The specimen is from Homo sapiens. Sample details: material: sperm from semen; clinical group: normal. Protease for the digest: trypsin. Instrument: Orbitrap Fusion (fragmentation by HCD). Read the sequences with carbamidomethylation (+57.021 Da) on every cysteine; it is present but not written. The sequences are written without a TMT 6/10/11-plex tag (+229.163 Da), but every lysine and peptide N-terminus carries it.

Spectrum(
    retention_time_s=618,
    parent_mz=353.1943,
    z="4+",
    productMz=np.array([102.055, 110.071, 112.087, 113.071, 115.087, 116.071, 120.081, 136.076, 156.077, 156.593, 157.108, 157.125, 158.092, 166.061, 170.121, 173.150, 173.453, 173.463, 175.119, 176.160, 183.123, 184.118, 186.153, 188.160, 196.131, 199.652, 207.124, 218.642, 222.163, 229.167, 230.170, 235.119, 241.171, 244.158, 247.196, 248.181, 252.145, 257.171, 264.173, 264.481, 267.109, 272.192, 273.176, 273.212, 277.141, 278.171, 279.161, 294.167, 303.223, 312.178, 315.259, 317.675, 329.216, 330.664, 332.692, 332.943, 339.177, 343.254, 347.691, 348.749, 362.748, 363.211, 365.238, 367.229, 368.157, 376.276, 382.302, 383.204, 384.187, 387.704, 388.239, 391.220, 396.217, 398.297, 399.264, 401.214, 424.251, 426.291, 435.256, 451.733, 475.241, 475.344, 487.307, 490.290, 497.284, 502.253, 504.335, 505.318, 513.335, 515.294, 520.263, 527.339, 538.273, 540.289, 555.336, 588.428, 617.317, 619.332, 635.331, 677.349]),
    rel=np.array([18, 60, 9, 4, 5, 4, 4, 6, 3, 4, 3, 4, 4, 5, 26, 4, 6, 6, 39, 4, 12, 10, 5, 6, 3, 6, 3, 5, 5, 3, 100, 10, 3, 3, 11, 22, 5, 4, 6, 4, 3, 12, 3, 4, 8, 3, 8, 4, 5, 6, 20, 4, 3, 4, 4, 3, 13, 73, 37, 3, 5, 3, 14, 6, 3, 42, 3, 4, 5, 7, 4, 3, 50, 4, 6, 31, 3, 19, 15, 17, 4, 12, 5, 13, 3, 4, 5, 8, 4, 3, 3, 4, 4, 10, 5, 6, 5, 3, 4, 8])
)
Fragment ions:
y1 +R	175.12
y3 +PE	401.21
y4^2+ +R	279.16
y5^2+ +H	347.69
y6^2+ +P	396.22
y6^3+	264.48
b1 +L	343.25
b2 +M[Oxidation]	490.29
b3 +E	619.33
y1-H2O	157.11
y1-NH3	158.09
y3-H2O	383.20
y3-NH3	384.19
y4-NH3	540.29
y5-NH3	677.35
y5-NH3^2+	339.18
y6-NH3^2+	387.70
y7-H2O^2+	451.73
b2-CH4SO	426.29
b3-CH4SO	555.34
a1	315.26
int. PHR	391.22
int. EPHR	520.26
int. PHRPE	617.32
Imm-E	102.06
Imm-H	110.07
Imm-R-NH3	112.09
intact tag	230.17
Proposed sequence: LM[Oxidation]EPHRPER
Estimated probability: 0.99
Mods: oxidation on M2
Mass error: +2.3 ppm
Matched intensity: 56%
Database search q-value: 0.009
From protein: Protein phosphatase 1F (PPM1F, P49593)
Residues: 288-296
Protein's organism: Homo sapiens
Measured neutral mass: 1408.748 Da